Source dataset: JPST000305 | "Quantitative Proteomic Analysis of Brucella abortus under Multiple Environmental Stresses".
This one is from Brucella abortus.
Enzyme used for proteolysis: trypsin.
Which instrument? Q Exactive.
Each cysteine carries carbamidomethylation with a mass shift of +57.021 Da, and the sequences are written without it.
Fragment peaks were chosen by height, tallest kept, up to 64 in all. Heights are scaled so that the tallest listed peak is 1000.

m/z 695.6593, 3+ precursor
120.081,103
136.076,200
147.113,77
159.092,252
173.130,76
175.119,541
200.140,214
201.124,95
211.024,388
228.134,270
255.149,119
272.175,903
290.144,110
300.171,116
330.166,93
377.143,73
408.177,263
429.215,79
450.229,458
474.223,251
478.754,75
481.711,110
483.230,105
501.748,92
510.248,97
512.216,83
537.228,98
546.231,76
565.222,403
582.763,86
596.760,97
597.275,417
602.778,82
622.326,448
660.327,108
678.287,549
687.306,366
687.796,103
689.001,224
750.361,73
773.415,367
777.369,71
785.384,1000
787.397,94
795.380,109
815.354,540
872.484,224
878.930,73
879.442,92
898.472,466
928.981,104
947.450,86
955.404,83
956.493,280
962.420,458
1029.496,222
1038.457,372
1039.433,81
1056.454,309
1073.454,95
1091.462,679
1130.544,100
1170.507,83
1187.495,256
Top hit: MGIHASPTCTMIYGDGFVK - near certain
Formula: C91H141N23O27S3; Calculated mass: 2083.9529 Da; Error: +1.5 ppm; Intensity explained: 38%; Bond coverage: 9 of 18; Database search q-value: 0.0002; From protein: 3-methylmercaptopropionyl-CoA dehydrogenase (BruAb1_0435, Q57EV3); Location: 255-273; Residues the ladder does not order: M1-A5, P7-T8, G14-V18
Fragment assignments: [(120.081, "imm F"), (136.076, "imm Y"), (147.113, "y1"), (290.144, "b6-H2O 2+"), (377.143, "internal GDGF"), (510.248, "b5"), (597.275, "b6"), (622.326, "y6"), (687.306, "y12-H2O 2+"), (687.796, "y12-NH3 2+"), (777.369, "b8-H2O"), (785.384, "y7"), (795.380, "b8"), (815.354, "y15-NH3 2+"), (898.472, "y8"), (955.404, "b9"), (1029.496, "y9"), (1038.457, "b10-H2O"), (1056.454, "b10"), (1130.544, "y10"), (1187.495, "b11")]